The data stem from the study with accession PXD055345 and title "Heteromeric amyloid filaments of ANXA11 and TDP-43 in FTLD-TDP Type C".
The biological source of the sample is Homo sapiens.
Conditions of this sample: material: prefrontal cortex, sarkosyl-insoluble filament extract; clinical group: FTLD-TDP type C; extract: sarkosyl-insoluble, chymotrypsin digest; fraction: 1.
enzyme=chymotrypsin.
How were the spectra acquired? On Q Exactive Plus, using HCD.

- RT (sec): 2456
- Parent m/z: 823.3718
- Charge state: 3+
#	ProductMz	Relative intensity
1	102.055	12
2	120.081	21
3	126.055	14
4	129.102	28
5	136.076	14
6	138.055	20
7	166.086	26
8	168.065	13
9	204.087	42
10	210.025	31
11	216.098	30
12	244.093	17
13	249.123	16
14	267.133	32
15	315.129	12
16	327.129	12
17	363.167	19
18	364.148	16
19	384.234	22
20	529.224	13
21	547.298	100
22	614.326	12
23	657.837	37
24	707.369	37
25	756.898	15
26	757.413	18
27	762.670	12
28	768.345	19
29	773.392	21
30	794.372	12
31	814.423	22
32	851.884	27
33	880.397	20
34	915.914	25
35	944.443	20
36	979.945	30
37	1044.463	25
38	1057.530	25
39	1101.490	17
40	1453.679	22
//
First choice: RAGVYPEKDQAENEDGAQENTF
Confidence: high, 99%
Modified residues: none; Precursor mass error: +1.9 ppm; Share of listed intensity explained: 56%; Bonds covered: 11 of 21; Protein match: Dynamin-2 (DNM2, P50570); Position in protein: 622-643; Species: Homo sapiens; Precursor neutral mass: 2467.094 Da
Peaks accounted for:
* 547.30 = b5
* 267.13 = y2
* 216.10 = int. NT
* 979.95 = b18++
* 851.88 = b15++
* 166.09 = y1
* 915.91 = b17++
* 1044.46 = b19++
* 384.23 = b4
* 773.39 = b7
* 120.08 = immonium F
* 880.40 = b16++
* 363.17 = y3-H2O
* 1101.49 = b20++
* 244.09 = int. DQ
* 249.12 = y2-H2O
* 364.15 = y3-NH3
* 136.08 = immonium Y
* 315.13 = int. DQA
* 794.37 = b14++
* 102.06 = immonium E